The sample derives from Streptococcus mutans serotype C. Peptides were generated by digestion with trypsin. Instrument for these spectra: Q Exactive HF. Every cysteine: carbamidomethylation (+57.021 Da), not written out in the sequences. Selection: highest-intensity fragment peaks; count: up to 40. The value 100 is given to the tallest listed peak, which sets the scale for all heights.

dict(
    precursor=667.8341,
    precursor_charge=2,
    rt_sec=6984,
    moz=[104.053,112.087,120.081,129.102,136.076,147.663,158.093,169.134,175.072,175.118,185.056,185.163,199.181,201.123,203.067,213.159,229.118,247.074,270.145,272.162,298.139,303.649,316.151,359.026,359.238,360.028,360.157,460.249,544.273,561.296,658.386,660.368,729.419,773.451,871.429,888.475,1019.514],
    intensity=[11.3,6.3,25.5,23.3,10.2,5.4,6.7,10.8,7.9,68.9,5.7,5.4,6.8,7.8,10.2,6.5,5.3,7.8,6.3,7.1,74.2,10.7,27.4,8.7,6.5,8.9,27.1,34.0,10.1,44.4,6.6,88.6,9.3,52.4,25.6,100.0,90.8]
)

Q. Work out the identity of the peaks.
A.
m/z 175.118: y1
m/z 460.249: y4
m/z 561.296: y5
m/z 660.368: y6
m/z 773.451: y7
m/z 888.475: y8
m/z 1019.514: y9
m/z 203.067: b2
m/z 316.151: b3
m/z 158.093: y1-NH3
m/z 544.273: y5-NH3
m/z 185.056: b2-H2O
m/z 298.139: b3-H2O
m/z 175.072: a2
m/z 185.163: int. IV-CO
m/z 201.123: int. SI
m/z 213.159: int. IV
m/z 229.118: int. DI
m/z 247.074: int. MD
m/z 272.162: int. TGL
m/z 360.157: int. IMD
m/z 104.053: immonium M
m/z 112.087: immonium R-NH3

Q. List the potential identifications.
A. DSIMDIVTGLDR - very high